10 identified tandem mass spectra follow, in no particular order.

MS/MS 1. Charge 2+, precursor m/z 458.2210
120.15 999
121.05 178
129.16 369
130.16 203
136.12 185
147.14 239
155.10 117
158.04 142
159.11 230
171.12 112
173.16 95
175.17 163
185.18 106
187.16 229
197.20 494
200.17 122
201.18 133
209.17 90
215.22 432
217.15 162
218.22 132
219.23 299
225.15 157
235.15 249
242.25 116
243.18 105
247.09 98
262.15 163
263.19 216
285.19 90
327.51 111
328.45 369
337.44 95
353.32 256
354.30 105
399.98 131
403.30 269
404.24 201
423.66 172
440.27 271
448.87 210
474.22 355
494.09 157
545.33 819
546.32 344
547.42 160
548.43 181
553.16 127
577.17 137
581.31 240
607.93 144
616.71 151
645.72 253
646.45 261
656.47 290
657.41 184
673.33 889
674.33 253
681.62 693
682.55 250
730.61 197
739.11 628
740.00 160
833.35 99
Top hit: ELQAAC[+125.0477]R
Chance of being right: 90%
Ion assignments: 673.33 = y5, 545.33 = y4, 215.22 = a2, 474.22 = y3, 546.32 = y4 13C, 403.30 = y2, 353.32 = b3-18, 674.33 = y5 13C, 175.17 = y1, 225.15 = b2-18, 337.44 = y5^2+

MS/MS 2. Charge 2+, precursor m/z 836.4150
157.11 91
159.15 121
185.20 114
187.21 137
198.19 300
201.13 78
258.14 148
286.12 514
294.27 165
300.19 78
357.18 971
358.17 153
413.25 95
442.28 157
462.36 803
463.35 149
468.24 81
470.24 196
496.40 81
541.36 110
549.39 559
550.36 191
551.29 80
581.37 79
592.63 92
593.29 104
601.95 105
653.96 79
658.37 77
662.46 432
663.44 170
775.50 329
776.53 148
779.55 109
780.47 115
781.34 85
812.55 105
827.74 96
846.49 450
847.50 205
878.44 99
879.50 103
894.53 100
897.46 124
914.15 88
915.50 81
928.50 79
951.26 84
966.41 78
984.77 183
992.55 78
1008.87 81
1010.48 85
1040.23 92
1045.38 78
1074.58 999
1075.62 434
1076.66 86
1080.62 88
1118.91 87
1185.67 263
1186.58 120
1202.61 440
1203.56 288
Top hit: GC[+125.0477]ALQC[+125.0477]AILSPAFK
Chance of being right: 90%
Ion assignments: 1074.58 = y9, 357.18 = b3, 462.36 = y4, 549.39 = y5, 286.12 = b2, 846.49 = y8, 1202.61 = y10, 1075.62 = y9 13C, 662.46 = y6, 775.50 = y7, 1203.56 = y10 13C, 1185.67 = y10-17, 847.50 = y8 13C, 470.24 = b4, 550.36 = y5 13C, 663.44 = y6 13C, 294.27 = y2, 442.28 = a4, 358.17 = b3 13C, 463.35 = y4 13C, 258.14 = a2, 776.53 = y7 13C, 897.46 = b7, 1186.58 = y10-17 13C, 601.95 = y10^2+, 1010.48 = b8, 581.37 = b5-17, 992.55 = b8-18, 658.37 = y11^2+

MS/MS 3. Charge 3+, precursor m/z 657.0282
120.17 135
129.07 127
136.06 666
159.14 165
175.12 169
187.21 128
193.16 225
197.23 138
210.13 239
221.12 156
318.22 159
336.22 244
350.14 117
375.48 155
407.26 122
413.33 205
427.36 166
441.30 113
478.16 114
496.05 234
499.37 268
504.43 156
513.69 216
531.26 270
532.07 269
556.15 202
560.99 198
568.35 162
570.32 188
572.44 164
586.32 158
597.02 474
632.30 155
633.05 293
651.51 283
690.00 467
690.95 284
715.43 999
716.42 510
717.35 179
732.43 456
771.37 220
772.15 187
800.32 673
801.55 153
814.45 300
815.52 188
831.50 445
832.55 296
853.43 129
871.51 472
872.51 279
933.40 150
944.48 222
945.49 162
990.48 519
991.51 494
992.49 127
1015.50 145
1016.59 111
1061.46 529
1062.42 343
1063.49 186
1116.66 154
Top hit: RPNKPLFTALVTQC[+125.0477]QK
Chance of being right: 90%
Ion assignments: 715.43 = y5-17, 716.42 = y5-17 13C, 732.43 = y5, 831.50 = y6, 832.55 = y6 13C, 944.48 = y7, 513.69 = b9^2+, 560.99 = b10-18^2+, 570.32 = b10^2+, 427.36 = b7^2+, 945.49 = y7 13C, 504.43 = b9-18^2+, 632.30 = y10^2+, 1116.66 = y9, 1015.50 = y8, 120.17 = imm. F, 853.43 = b7, 478.16 = b8^2+, 1016.59 = y8 13C

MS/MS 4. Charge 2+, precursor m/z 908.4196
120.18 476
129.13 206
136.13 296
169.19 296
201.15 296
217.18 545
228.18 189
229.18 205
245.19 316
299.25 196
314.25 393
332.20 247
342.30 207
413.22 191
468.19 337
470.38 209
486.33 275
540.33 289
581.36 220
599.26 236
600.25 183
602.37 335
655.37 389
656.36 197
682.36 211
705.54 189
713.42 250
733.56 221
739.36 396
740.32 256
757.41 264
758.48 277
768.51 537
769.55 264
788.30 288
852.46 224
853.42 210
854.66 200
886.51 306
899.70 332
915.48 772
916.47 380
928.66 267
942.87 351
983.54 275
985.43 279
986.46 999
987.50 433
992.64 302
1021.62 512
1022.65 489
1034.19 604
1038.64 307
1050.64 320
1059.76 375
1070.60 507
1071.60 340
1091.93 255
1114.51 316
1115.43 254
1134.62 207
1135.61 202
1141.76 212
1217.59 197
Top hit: C[+125.0477]LGSLFSMLHQAC[+125.0477]R
Chance of being right: 90%
Ion assignments: 1070.60 = y8, 120.18 = imm. F, 739.36 = y5, 314.25 = a2, 1071.60 = y8 13C, 468.19 = b4-18, 602.37 = y4, 899.70 = p-18^2+, 201.15 = a1, 983.54 = y7, 486.33 = b4, 599.26 = b5, 852.46 = y6, 581.36 = b5-18, 342.30 = b2, 1217.59 = y9

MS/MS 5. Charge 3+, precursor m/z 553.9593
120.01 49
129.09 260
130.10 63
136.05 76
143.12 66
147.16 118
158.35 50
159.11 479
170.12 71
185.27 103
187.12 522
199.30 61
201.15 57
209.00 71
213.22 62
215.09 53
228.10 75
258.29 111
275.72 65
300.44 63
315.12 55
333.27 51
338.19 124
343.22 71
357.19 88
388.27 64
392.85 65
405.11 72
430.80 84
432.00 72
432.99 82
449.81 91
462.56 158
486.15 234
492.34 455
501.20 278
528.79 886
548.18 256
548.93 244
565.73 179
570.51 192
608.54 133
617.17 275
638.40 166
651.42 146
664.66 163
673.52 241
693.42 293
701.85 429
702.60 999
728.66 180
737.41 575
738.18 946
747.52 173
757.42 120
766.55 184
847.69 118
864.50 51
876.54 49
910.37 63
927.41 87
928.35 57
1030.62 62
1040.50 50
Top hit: DAAGLEC[+125.0477]KPRPLHK
Chance of being right: 90%
Ion assignments: 737.41 = y12^2+, 187.12 = b2, 159.11 = a2, 492.34 = y12^3+, 701.85 = y11^2+, 617.17 = y9^2+, 129.09 = y1-18, 548.18 = p-18^3+, 673.52 = y10^2+, 747.52 = y6, 757.42 = b13^2+, 147.16 = y1, 258.29 = b3, 199.30 = y3^2+, 315.12 = b4

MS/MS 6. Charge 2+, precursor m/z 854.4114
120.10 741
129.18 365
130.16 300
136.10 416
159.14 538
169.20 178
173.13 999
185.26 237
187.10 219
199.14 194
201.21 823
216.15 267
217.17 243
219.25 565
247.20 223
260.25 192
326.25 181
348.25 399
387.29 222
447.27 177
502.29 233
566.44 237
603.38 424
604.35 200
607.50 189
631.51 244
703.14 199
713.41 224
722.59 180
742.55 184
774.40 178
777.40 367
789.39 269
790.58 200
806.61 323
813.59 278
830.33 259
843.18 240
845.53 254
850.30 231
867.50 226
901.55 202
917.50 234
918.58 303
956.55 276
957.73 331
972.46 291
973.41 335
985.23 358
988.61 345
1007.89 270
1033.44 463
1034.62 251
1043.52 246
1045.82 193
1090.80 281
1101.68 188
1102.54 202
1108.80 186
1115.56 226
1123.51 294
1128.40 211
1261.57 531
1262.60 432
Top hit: TVFVC[+125.0477]DEDATLELK
Chance of being right: 90%
Ion assignments: 173.13 = a2, 201.21 = b2, 120.10 = imm. F, 1261.57 = y10, 1033.44 = y9, 1262.60 = y10 13C, 603.38 = y5, 348.25 = b3, 129.18 = y1-18, 918.58 = y8, 789.39 = y7, 845.53 = p-18^2+, 1034.62 = y9 13C, 631.51 = y10^2+, 502.29 = y4, 604.35 = y5 13C, 260.25 = y2, 447.27 = b4

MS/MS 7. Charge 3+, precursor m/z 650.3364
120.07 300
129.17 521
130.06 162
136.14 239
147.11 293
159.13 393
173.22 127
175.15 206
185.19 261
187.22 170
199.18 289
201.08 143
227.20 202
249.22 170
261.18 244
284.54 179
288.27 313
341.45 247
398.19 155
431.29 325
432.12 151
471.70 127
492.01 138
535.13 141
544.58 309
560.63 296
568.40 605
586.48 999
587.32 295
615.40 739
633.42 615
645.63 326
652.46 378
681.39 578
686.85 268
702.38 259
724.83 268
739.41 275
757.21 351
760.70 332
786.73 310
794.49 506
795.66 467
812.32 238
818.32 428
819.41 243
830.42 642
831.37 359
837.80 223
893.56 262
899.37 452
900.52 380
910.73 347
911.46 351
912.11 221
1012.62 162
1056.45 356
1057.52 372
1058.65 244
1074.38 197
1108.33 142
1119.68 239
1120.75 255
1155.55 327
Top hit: KWDTC[+125.0477]APEVILHAVGGK
Chance of being right: 90%
Ion assignments: 830.42 = b6, 568.40 = y6, 681.39 = y7, 129.17 = y1-18, 794.49 = y8, 818.32 = y15^2+, 159.13 = imm. W, 831.37 = b6 13C, 1056.45 = b8, 760.70 = y14^2+, 1155.55 = b9, 431.29 = y5, 560.63 = y11^2+, 147.11 = y1, 893.56 = y9, 341.45 = y7^2+, 261.18 = y3, 1119.68 = y11, 812.32 = b6-18, 187.22 = y2-17

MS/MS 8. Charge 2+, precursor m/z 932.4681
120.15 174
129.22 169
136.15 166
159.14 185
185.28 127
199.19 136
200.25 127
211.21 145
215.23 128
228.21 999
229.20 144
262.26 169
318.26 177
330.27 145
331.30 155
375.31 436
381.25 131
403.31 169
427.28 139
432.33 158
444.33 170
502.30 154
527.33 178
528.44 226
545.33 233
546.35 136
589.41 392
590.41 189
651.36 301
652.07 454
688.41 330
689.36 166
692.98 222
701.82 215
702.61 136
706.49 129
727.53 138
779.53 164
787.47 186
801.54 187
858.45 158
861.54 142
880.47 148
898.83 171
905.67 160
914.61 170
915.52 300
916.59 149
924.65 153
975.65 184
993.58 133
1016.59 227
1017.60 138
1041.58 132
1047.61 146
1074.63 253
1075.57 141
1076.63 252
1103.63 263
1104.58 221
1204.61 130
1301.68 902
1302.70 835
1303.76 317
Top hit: LNFSTPTSTNIVSVC[+125.0477]R
Chance of being right: 90%
Ion assignments: 228.21 = b2, 1301.68 = y11, 1302.70 = y11 13C, 375.31 = b3, 589.41 = y4, 688.41 = y5, 651.36 = y11^2+, 915.52 = y7, 1103.63 = y9, 545.33 = b5-18, 1016.59 = y8, 1104.58 = y9 13C, 590.41 = y4 13C, 801.54 = y6, 120.15 = imm. F, 444.33 = b4-18, 403.31 = y2, 689.36 = y5 13C, 502.30 = y3, 916.59 = y7 13C, 211.21 = b2-17, 1017.60 = y8 13C, 1204.61 = y10

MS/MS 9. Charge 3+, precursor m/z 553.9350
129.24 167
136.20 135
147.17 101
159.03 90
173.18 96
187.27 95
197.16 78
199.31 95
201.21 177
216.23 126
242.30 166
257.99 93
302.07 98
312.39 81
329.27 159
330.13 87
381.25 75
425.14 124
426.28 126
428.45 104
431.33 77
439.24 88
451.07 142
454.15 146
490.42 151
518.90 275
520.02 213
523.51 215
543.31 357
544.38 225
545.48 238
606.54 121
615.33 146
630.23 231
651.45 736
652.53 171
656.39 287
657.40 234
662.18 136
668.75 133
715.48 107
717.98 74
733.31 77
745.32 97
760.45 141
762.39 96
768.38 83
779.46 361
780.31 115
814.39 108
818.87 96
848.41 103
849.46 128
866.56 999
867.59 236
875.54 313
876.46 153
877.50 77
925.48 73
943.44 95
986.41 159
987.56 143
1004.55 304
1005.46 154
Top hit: KLDDAIEDC[+125.0477]TNAVK
Chance of being right: 90%
Ion assignments: 543.31 = b5, 875.54 = y7, 1004.55 = y8, 656.39 = b6, 129.24 = y1-18, 242.30 = b2, 1005.46 = y8 13C, 876.46 = y7 13C, 615.33 = b10^2+, 451.07 = b8^2+, 760.45 = y6, 216.23 = y4^2+, 606.54 = b10-18^2+, 147.17 = y1, 431.33 = y4

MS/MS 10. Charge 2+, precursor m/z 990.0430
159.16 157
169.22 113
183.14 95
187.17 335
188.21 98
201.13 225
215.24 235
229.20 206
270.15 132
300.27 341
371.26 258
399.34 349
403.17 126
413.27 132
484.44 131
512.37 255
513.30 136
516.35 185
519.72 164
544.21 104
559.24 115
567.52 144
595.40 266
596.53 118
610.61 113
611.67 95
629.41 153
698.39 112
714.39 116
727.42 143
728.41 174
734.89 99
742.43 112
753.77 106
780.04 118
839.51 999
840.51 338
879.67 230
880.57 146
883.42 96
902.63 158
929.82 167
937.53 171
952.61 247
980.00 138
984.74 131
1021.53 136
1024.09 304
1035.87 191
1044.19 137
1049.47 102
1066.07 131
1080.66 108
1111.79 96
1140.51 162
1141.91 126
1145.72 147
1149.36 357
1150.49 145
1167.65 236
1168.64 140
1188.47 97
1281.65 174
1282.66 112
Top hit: LADVLWNSQIPLLIC[+125.0477]R
Chance of being right: 90%
Ion assignments: 839.51 = y6, 399.34 = b4, 300.27 = b3, 840.51 = y6 13C, 371.26 = a4, 512.37 = b5, 952.61 = y7, 1167.65 = y9, 516.35 = y3, 1281.65 = y10, 1140.51 = b10, 159.16 = imm. W, 629.41 = y4, 1168.64 = y9 13C, 484.44 = a5, 403.17 = y2, 1282.66 = y10 13C, 742.43 = y5, 698.39 = b6, 1080.66 = y8

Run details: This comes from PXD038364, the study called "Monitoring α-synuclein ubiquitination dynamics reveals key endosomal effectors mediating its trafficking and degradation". Organism(s): Homo sapiens. The study asks how newly ubiquitinated alpha-synuclein is trafficked and degraded, using a fluorescence complementation assay in living cells. Alpha-synuclein immunoprecipitates from HEK293 cells co-expressing alpha-synuclein with wild-type or conjugation-deficient (deltaGG) ubiquitin were analysed by label-free LC-MS/MS to find interacting proteins and ubiquitin chain types. The digest was prepared with trypsin. MS2 resolution: low (0.5 m/z tolerance).